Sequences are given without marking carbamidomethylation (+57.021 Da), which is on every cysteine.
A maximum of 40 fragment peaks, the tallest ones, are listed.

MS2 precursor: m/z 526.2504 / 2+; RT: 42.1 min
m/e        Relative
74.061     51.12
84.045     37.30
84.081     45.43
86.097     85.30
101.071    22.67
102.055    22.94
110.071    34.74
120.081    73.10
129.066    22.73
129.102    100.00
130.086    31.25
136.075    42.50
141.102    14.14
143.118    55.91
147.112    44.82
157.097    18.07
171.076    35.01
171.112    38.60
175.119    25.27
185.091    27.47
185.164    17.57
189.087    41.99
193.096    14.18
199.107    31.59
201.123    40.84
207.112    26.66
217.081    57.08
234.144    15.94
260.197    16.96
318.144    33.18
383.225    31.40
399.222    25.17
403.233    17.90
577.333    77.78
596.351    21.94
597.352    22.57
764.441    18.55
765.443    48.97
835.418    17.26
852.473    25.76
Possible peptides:
* TDEEPGYIK, almost certain
Modifications: none | Molecular formula: C46H70N10O18 | Mass error: -0.7 ppm | Explained intensity: 49% | Bond coverage: 4 of 8 | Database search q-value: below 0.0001 | Protein match: Glutamate receptor ionotropic, NMDA 2B (Grin2b, Q01097) | Residues: 446-454 | Protein's organism: Mus musculus | Precursor neutral mass: 1050.486 Da | Order not fixed by the main ion series: T1-D2, P5-Y7
Ion assignments: 74.061 -> a1, 84.045 -> imm E-H2O, 84.081 -> imm K-NH3, 86.097 -> imm L/I, 102.055 -> imm E, 129.102 -> y1-H2O, 130.086 -> y1-NH3, 136.075 -> imm Y, 147.112 -> y1, 189.087 -> a2, 217.081 -> b2, 260.197 -> y2, 318.144 -> PGY internal, 577.333 -> y5, 835.418 -> y7

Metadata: The sample was obtained from Mus musculus. The digest was prepared with trypsin. For these measurements the instrument was Q Exactive Plus and fragmentation was done by HCD.